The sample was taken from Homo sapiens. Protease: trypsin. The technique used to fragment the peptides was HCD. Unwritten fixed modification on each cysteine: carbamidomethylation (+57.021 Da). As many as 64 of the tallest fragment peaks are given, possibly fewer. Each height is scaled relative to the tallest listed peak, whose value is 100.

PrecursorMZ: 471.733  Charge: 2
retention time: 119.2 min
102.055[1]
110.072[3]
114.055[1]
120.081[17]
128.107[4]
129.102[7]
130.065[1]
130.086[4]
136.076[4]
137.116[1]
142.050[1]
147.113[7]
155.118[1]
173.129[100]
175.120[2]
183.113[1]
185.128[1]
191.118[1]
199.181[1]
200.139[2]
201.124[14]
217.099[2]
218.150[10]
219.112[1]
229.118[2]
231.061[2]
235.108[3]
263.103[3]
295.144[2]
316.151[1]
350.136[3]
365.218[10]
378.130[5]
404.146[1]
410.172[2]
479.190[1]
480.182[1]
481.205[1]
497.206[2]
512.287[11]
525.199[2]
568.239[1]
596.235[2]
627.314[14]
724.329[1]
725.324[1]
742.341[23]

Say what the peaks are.
* 173.129 = a2
* 742.341 = y6
* 120.081 = Imm-F
* 201.124 = b2
* 627.314 = y5
* 512.287 = y4
* 218.150 = y2
* 365.218 = y3
* 129.102 = y1-18
* 147.113 = y1
* 378.130 = internal DN[Deamidated]F
* 130.086 = y1-17
* 235.108 = internal N[Deamidated]F-28
* 263.103 = internal N[Deamidated]F
* 410.172 = internal N[Deamidated]FF
* 229.118 = internal LD
* 525.199 = internal DN[Deamidated]FF
* 200.139 = y2-18
* 295.144 = internal FF
* 231.061 = internal DN[Deamidated]
* 724.329 = y6-18
* 183.113 = b2-18
* 219.112 = internal FA
* 316.151 = b3
* 481.205 = internal N[Deamidated]FFA
* 191.118 = internal FA-28

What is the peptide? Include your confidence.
{"SLDN[Deamidated]FFAK": "confident"}

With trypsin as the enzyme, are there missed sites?
No.

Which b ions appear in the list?
b2 and b3.

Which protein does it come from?
Protein CDV3 homolog (CDV3, Q9UKY7), residues 8 to 15.